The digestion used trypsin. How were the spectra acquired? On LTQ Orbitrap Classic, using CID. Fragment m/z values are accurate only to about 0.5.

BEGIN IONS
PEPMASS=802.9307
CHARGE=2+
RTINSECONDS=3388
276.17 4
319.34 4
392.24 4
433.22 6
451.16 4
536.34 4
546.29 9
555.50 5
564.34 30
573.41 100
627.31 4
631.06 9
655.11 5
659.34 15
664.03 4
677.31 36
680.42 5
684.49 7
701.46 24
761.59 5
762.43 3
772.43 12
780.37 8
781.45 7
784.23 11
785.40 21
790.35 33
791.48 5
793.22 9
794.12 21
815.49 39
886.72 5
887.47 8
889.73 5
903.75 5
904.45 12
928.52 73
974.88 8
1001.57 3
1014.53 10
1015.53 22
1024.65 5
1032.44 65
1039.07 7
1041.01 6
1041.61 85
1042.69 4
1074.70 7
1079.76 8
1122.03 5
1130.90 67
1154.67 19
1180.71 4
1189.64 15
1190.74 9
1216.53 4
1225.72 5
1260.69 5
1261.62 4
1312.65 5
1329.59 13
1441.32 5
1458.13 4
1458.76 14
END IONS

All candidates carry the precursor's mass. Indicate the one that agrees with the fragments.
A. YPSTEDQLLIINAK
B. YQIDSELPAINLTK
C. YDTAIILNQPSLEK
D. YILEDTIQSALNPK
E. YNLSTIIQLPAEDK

C; YDTAIILNQPSLEK. For the b and y ions, the match counts are 3 for A, 4 for B, 19 for C, 2 for D and 4 for E.

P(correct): 99%
Annotated peaks: y2 = 276.17, y5 = 573.41, y6 = 701.46, y7 = 815.49, y8 = 928.52, y9 = 1041.61, y10 = 1154.67, y11 = 1225.72, y12^2 = 664.03, b4 = 451.16, b5 = 564.34, b6 = 677.31, b7 = 790.35, b8 = 904.45, b9 = 1032.44, b11 = 1216.53, b12 = 1329.59, b13 = 1458.76, y6-NH3 = 684.49, y9-NH3 = 1024.65, b4-H2O = 433.22, b5-H2O = 546.29, b6-H2O = 659.34, b7-H2O = 772.43, b8-NH3 = 887.47, b9-H2O = 1014.53, b9-NH3 = 1015.53, b12-NH3 = 1312.65, a5 = 536.34, precursor-H2O^2 = 794.12, b7 isotope = 791.48, y9 isotope = 1042.69